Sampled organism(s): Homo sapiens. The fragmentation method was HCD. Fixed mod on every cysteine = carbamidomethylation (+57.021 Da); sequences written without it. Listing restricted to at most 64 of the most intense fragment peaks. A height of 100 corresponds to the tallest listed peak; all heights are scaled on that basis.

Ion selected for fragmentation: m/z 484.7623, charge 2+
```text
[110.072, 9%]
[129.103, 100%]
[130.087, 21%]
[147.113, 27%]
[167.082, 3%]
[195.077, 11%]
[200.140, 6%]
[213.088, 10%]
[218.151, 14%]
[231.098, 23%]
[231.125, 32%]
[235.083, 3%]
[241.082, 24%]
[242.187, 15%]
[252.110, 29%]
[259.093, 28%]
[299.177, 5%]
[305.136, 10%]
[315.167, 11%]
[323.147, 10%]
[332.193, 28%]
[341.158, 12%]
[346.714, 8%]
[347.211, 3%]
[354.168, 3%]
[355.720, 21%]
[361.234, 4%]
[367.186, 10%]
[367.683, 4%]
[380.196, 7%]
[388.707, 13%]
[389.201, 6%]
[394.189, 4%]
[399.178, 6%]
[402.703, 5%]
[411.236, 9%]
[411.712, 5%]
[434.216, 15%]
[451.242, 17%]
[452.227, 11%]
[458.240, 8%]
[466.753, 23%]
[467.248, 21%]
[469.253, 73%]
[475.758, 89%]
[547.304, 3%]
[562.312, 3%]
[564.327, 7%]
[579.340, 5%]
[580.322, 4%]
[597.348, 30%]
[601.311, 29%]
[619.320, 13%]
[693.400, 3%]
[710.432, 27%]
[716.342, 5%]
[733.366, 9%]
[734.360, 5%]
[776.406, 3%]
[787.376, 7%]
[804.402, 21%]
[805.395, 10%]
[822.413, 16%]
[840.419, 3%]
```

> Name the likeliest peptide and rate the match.
EELKHNAK - 99%

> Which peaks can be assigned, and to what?
y1-H2O 129.103, precursor-H2O++ 475.758, y4 469.253, y5 597.348, HN internal 252.110, y3 332.193, b2 259.093, y1 147.113, y6 710.432, b2-H2O 241.082, a2 231.098, y6++ 355.720, b7-H2O 804.402, y1-NH3 130.087, y4-H2O 451.242, b7 822.413, LK internal 242.187, y2 218.151, b5-H2O 619.320, y4-NH3 452.227, y3-NH3 315.167, b6-H2O++ 367.186, HNA internal 323.147, b6-H2O 733.366, y7-H2O++ 411.236, immonium H 110.072, y2-H2O 200.140, b7-H2O++ 402.703, b7++ 411.712, y5++ 299.177, y5-NH3 580.322, y6-NH3 693.400, b3-H2O 354.168